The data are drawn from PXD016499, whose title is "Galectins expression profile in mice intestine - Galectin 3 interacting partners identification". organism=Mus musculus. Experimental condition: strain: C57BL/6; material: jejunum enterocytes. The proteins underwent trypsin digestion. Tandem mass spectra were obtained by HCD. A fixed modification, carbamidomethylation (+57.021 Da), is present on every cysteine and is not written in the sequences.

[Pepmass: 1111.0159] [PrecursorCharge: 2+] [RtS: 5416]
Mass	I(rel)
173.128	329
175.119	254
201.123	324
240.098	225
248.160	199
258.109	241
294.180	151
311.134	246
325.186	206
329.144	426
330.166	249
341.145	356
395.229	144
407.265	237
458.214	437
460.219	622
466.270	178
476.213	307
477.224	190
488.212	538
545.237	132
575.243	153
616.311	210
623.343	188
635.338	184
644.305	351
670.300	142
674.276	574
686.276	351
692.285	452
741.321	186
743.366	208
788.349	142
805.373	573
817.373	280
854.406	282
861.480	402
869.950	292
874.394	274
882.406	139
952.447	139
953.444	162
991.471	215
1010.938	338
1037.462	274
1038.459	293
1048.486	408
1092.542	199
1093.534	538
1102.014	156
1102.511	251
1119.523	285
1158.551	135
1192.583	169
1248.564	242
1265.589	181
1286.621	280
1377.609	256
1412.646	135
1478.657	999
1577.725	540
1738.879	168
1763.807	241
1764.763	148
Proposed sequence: SLEQWVTEEAGHLCDAFTK (prob. 99%)
Calculated mass: 2220.0157 Da; Error: +0.7 ppm; Backbone bonds with an ion: 15 of 18; Protein: Cytochrome P450 2D26 (Cyp2d26, Q8CIM7); Species: Mus musculus; Order not fixed by the main ion series: S1-L2, C14-D15, T18-K19
Peak identities:
- 1478.657: y13
- 1577.725: y14
- 1048.486: y9
- 644.305: b5
- 173.128: a2
- 201.123: b2
- 1119.523: y10
- 854.406: y7
- 1377.609: y12
- 1102.511: b9
- 330.166: b3
- 1248.564: y11
- 258.109: internal EAG
- 1763.807: y15
- 240.098: internal EAG-H2O
- 991.471: y8
- 616.311: a5
- 743.366: b6
- 248.160: y2
- 741.321: y6
- 466.270: y4
- 1102.014: precursor-H2O 2+
- 395.229: y3
- 882.406: y15 2+
Likely interfering peptide: SLPMGCYFNIYGFGSSYEK (2+), giving y6 670.300, y7 817.373, y8 874.394, y9 1037.462